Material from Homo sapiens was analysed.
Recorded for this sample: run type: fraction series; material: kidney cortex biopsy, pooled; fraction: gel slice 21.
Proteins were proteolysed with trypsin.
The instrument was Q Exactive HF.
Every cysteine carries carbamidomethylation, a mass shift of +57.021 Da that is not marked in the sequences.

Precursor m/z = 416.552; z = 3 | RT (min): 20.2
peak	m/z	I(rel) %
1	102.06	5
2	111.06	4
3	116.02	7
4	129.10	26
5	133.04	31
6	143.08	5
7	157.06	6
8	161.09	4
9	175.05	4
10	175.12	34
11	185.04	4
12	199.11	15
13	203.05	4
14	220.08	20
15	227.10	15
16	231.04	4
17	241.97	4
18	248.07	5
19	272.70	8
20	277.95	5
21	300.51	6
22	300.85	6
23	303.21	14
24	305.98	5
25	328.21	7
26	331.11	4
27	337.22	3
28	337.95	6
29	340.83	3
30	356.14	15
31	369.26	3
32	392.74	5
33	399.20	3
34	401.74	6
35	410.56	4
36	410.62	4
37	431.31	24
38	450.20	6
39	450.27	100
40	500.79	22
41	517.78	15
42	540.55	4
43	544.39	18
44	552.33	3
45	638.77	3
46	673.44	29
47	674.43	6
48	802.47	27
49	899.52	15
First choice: CSTPEEIKKR, confident, 99%
Formula: C51H90N16O18S
Monoisotopic mass: 1246.6340 Da
Intensity explained: 75%
Cleavages seen: 8 of 9
Organism: Homo sapiens
Residues the ladder does not order: C1-S2
Fragment annotation: immonium E (102.06); a1 (133.04); y1 (175.12); internal TP (199.11); a2 (220.08); internal PE (227.10); b2 (248.07); y4 2+ (272.70); y7 3+ (300.51); y7 3+ M+1 (300.85); y2 (303.21); y5-H2O 2+ (328.21); b3-H2O (331.11); y5 2+ (337.22); internal PEE (356.14); y6-H2O 2+ (392.74); y6 2+ (401.74); y3 (431.31); y7 2+ (450.27); y8 2+ (500.79); y4 (544.39); y5 (673.44); y6 (802.47); y7 (899.52)